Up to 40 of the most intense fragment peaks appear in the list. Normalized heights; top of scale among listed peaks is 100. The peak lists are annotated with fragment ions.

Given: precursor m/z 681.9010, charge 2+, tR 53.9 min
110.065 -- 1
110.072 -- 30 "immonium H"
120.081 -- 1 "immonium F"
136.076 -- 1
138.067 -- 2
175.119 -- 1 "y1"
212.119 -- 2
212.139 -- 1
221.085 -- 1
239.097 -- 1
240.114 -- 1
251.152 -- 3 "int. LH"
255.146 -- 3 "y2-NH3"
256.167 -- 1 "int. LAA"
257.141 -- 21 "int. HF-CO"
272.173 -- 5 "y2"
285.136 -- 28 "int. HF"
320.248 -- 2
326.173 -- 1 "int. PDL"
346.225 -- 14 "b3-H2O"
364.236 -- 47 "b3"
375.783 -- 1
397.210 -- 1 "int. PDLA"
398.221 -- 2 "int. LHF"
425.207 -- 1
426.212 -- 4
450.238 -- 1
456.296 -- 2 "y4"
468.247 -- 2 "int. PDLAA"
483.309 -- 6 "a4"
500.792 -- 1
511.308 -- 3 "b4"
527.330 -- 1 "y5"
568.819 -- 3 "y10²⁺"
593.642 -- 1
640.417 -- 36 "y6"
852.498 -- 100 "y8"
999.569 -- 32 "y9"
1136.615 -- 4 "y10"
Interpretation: LLHFPDLAALPR
Conf.: very strong
Mods: none; Elemental formula: C65H103N17O15; Calculated monoisotopic mass: 1361.7820 Da; Precursor error: +4.0 ppm; Matched intensity: 94%; Source protein: Transforming growth factor beta activator LRRC32 (LRRC32, Q14392); Residues: 255-266; Neutral mass: 1361.787 Da; Order not shown by the fragments: P5-D6, A9-L10

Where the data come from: Species sampled: Homo sapiens. Protein digestion was performed with trypsin. Fragmentation type: HCD.